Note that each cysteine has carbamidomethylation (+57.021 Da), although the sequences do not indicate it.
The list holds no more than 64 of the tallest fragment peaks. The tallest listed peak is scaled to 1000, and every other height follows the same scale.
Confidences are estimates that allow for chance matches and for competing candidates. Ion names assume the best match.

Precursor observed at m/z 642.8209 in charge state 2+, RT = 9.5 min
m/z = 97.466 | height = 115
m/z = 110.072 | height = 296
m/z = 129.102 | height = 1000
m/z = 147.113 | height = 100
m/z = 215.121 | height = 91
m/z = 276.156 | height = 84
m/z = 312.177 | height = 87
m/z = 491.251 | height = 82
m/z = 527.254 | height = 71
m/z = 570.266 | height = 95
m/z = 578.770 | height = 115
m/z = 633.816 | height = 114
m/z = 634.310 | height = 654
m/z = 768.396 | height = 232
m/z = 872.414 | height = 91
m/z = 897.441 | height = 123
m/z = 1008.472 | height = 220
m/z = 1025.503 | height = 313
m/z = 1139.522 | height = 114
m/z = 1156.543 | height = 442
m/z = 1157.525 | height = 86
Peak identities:
110.072: imm. H
129.102: y1-H2O
147.113: y1
276.156: y2
527.254: y4
570.266: y9-NH3++
578.770: y9++
633.816: prec-H2O++
634.310: prec-NH3++
768.396: y6
872.414: b7
897.441: y7
1008.472: y8-NH3
1025.503: y8
1139.522: y9-NH3
1156.543: y9
Best candidate: KMQELQNHEK (99%)
Modified residues: none; Explained intensity: 90%; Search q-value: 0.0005; From protein: DUF4175 domain-containing protein (F7D13_17235, A0ABX6ERY9); Measured neutral mass: 1283.627 Da

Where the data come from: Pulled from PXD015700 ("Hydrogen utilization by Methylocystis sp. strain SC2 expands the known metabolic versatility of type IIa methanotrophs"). The sample was sourced from Methylocystis hydrogenophila. Digested with trypsin. What were the spectra measured on? Q Exactive.